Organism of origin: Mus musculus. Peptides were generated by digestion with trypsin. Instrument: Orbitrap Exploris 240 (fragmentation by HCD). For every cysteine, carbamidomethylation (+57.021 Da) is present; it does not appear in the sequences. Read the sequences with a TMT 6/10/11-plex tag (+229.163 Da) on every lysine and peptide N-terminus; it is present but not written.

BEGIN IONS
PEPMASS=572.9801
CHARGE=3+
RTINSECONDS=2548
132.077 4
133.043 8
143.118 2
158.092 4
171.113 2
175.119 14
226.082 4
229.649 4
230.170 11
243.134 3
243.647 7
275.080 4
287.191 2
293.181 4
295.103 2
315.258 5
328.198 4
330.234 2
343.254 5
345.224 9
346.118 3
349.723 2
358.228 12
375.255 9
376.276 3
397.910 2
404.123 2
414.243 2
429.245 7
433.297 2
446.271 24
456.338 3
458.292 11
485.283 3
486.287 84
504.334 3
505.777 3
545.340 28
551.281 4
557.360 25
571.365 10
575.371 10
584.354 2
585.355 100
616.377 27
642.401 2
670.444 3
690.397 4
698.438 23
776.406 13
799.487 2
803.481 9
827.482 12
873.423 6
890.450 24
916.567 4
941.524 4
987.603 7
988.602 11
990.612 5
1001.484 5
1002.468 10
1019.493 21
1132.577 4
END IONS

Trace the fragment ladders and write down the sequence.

The 3+ precursor ion, m/z 572.9801, has neutral mass 1715.918 Da.

The y ladder begins at 19.018 (water plus a proton) and is read from the C-terminus:
y1 175.119: +156.101 = R
y3 345.224: +170.105 = perhaps A + V, or G + L/I (order unknown)
y4 446.271: +101.047 = T
y5 545.340: +99.069 = V
y6 616.377: +71.037 = A
y7 776.406: +160.029 = C(+57.02)
y8 890.450: +114.044 = N
y9 1019.493: +129.043 = E
y10 1132.577: +113.084 = L/I
The last y ion falls 584.35 short of MH+, which corresponds to residues not identified by this step

Starting from a proton (1.007), the b series reads from the N-terminus:
b1 287.191: +286.184 = G with the terminal +229.16
b2 358.228: +71.037 = A
b3 486.287: +128.059 = Q
b4 585.355: +99.068 = V
b5 698.438: +113.083 = L/I
b6 827.482: +129.044 = E
b7 941.524: +114.042 = N

These steps get as far as GAQVLENCAVT(170.105 Da)R, leaving the gaps open. I and L are not distinguished.

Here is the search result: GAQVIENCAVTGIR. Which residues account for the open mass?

170.105 = GI (calculated 170.106)
Whole peptide: calculated 1715.919 Da, measured 1715.918.

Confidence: 99%
Matched peaks: 585.36 [b4], 486.29 [b3], 545.34 [y5], 616.38 [y6], 557.36 [a4], 890.45 [y8], 446.27 [y4], 698.44 [b5], 1019.49 [y9], 175.12 [y1], 776.41 [y7], 827.48 [b6], 358.23 [b2], 458.29 [a3], 230.17 [whole tag], 1002.47 [y9-NH3], 345.22 [y3], 133.04 [immonium C(cam)], 429.25 [y4-NH3], 873.42 [y8-NH3], 1001.48 [y9-H2O], 275.08 [int NC], 941.52 [b7], 328.20 [y3-NH3], 158.09 [y1-NH3], 1132.58 [y10], 346.12 [int NCA], 243.13 [int IE], 670.44 [a5], 330.23 [a2], 171.11 [int AV], 143.12 [int AV-CO], 287.19 [b1], 404.12 [int ENC], 799.49 [a6]
Probable second peptide in the scan: ILDAAGK/2 at m/z 573.37, with 376.28 [y1], 433.30 [y2], 456.34 [b2], 504.33 [y3], 571.37 [b3], 575.37 [y4], 642.40 [b4], 690.40 [y5], 803.48 [y6]